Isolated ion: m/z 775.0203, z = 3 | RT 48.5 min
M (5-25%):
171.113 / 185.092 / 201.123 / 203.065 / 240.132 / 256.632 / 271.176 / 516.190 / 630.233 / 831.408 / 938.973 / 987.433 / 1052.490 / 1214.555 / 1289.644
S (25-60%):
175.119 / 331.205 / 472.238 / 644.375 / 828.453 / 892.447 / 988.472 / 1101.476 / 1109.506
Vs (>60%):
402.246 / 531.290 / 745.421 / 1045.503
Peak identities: int. IG 171.113 | y1 175.119 | int. SD 203.065 | y3 331.205 | y4 402.246 | b4 472.238 | int. PTSDD 516.190 | y5 531.290 | int. PTSDDN 630.233 | y6 644.375 | y7 745.421 | y8-CH4SO 828.453 | y8 892.447 | b9 987.433 | y9 1052.490 | b10 1101.476 | y10 1109.506 | b11 1214.555
Peptide matches:
1) IKDDPTSDDNIGC(cam)M(ox)TLEAGVR: 99%
Molecular formula: C93H155N27O38S2
Precursor mass error: -3.3 ppm

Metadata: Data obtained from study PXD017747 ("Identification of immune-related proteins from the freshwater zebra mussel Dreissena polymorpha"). Sample: Dreissena polymorpha. Protease: trypsin. Spectra were acquired on Q Exactive HF.